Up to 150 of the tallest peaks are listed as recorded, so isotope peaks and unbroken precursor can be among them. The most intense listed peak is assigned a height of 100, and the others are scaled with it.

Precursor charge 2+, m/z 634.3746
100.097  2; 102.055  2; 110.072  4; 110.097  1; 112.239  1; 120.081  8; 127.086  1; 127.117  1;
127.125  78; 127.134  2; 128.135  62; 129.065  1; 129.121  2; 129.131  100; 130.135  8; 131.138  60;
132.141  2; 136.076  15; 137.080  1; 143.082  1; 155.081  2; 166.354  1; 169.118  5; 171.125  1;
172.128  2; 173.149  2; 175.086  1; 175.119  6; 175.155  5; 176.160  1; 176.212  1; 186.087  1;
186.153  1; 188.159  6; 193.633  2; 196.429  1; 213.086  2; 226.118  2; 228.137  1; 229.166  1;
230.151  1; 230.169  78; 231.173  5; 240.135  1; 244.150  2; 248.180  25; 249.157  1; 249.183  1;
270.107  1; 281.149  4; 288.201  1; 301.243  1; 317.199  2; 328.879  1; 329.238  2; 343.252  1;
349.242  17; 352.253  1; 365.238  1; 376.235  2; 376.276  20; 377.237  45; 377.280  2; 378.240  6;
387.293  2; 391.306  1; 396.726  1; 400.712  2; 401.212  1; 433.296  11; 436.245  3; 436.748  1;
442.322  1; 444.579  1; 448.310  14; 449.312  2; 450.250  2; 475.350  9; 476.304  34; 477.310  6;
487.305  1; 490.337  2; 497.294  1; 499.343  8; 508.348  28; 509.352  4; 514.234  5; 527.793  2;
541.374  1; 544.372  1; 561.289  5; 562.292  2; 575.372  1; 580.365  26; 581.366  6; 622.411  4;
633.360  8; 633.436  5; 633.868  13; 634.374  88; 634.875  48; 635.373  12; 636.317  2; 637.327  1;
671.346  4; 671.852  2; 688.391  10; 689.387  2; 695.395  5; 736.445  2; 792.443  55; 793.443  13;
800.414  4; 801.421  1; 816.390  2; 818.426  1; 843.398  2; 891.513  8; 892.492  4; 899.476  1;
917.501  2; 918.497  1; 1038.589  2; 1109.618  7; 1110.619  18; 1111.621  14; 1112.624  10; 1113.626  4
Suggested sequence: [TMT6plex]-FVPDFGK[TMT6plex] (confident, 99%)
Formula: C56[13C]8H96N10[15N]2O14 | Precursor error: -2.5 ppm | Bond coverage: 6 of 6 | Order not fixed by the main ion series: none
Marked peaks:
376.28	y1
433.30	y2
580.37	y3
695.40	y4
792.44	y5
396.73	y5++
891.51	y6
377.24	b1
476.30	b2
688.39	b4
349.24	a1
448.31	a2
634.37	precursor++
213.09	internal PD
120.08	F immonium
230.17	whole tag
127.13	reporter ion
127.13	reporter ion
128.14	reporter ion
129.13	reporter ion
130.14	reporter ion
131.14	reporter ion
132.14	reporter ion isotope
231.17	whole tag isotope
377.28	y1 isotope
378.24	b1 isotope
449.31	a2 isotope
477.31	b2 isotope
581.37	y3 isotope
634.88	precursor++ isotope
635.37	precursor++ 2nd isotope
793.44	y5 isotope

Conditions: The sample was sourced from Qipengyuania flava. The sample: strain: 21-3; genome: CP032228; material: cells; genotype: wild type; medium: 2216E marine broth in artificial seawater. The digest was prepared with trypsin. How were the spectra acquired? On Q Exactive Plus, using HCD.